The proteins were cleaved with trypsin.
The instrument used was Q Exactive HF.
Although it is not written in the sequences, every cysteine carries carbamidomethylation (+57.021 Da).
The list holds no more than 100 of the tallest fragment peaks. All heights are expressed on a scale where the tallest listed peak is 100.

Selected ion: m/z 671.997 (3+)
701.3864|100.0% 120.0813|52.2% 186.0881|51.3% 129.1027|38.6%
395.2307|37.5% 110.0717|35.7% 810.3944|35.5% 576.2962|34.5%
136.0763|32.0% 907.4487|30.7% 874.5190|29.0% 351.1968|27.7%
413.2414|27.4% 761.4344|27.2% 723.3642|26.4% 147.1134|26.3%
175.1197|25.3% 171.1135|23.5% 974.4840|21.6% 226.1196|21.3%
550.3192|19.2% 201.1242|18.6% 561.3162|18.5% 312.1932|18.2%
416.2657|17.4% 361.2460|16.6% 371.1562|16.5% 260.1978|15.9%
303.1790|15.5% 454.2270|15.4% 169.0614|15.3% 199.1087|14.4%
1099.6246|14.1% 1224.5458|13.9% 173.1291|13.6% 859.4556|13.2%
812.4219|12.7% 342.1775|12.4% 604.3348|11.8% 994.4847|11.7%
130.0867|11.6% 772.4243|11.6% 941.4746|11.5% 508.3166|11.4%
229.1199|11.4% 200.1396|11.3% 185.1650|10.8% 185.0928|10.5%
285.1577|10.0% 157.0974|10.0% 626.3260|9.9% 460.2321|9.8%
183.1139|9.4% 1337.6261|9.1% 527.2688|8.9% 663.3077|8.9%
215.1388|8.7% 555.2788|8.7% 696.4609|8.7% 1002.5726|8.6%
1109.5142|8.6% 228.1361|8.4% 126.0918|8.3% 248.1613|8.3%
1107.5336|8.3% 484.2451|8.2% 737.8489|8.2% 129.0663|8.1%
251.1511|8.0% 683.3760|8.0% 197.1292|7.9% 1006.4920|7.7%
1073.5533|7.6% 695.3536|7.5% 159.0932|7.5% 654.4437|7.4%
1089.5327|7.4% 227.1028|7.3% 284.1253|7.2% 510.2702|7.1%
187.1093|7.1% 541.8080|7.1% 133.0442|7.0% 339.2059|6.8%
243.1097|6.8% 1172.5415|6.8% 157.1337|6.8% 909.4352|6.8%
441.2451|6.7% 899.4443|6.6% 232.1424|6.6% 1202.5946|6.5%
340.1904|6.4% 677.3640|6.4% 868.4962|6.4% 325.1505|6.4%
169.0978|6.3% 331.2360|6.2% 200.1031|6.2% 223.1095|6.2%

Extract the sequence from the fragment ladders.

Neutral precursor mass: 2012.969 Da, from m/z 671.997 at charge 3+.

y ladder as read from the C-terminus, with water plus a proton (19.018) as the base:
y1 175.1197: +156.1019 = R
y2 232.1424: +57.0227 = G
y3 303.1790: +71.0366 = A
y4 416.2657: +113.0867 = L/I
y5 576.2962: +160.0305 = C(+57.02)
y6 723.3642: +147.0680 = F
y7 810.3944: +87.0302 = S
y8 907.4487: +97.0543 = P
y9 994.4847: +87.0360 = S
y10 1109.5142: +115.0295 = D
y11 1224.5458: +115.0316 = D
y12 1337.6261: +113.0803 = L/I
Whole peptide (MH+) minus the last y ion: 676.35 = a gap, not read here

Take a proton (1.007) as the start and read the b series from the N-terminus:
b2 199.1087: +198.1014 = tentatively P + T, order unknown
b(n) 677.3640: +478.2553 = a gap, not read here
b(n) 1107.5336: +430.1696 = a gap, not read here

Combined: [198.1014 Da][478.2553 Da]LDDSPSFCLAGR. These steps give only the mass of each gap. L stands for leucine or isoleucine, which have the same mass.

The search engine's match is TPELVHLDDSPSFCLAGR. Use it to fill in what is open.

198.1014: TP, 198.100 by calculation
478.2553: ELVH, 478.254 by calculation
Calculated mass 2012.963 Da; observed 2012.969 Da.

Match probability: 0.99
Fragment assignments: 175.1197: y1, 232.1424: y2, 303.1790: y3, 416.2657: y4, 576.2962: y5, 723.3642: y6, 810.3944: y7, 907.4487: y8, 454.2270: y8 2+, 994.4847: y9, 1109.5142: y10, 1224.5458: y11, 1337.6261: y12, 737.8489: y13 2+, 199.1087: b2, 677.3640: b6, 1107.5336: b10, 899.4443: y16-H2O 2+, 1089.5327: b10-H2O, 171.1135: a2, 340.1904: int(PEL), 110.0717: imm(H), 120.0813: imm(F), 133.0442: imm(C(cam))